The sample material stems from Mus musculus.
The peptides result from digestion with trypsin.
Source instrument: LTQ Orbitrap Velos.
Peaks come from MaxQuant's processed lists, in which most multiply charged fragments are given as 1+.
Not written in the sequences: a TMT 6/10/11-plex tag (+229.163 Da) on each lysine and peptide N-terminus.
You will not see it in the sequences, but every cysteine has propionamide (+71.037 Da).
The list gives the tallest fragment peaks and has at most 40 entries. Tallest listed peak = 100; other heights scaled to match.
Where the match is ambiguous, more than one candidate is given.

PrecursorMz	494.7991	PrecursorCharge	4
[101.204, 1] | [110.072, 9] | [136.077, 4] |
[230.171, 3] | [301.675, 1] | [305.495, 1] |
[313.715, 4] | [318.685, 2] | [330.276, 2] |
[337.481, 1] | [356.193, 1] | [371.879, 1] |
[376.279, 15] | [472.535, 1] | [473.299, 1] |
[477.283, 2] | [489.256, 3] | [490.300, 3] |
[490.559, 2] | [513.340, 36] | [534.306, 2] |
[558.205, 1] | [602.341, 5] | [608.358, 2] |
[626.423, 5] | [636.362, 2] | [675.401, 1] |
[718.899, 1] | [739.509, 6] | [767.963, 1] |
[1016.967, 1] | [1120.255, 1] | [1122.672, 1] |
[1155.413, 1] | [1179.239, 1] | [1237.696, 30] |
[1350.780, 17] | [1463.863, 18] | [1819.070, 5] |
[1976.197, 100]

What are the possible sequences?
1) DSGLYKDLLHK | 0.99

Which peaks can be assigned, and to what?
* 1976.197 = p
* 513.340 = y2
* 1237.696 = b7
* 1463.863 = b9
* 1350.780 = b8
* 376.279 = y1
* 110.072 = immonium H
* 739.509 = y4
* 626.423 = y3
* 602.341 = b4
* 313.715 = y3^2+
* 136.077 = immonium Y
* 490.300 = p-18^4+
* 489.256 = b3
* 230.171 = intact tag
* 636.362 = internal YKD
* 1122.672 = b6
* 473.299 = internal KD

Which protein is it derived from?
Sodium-dependent phosphate transporter 2 (Slc20a2, Q80UP8), residues 350 to 360.

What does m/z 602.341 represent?
You are looking at b4 at m/z 602.341, which corresponds to the first 4 residues (DSGL), charge 1+.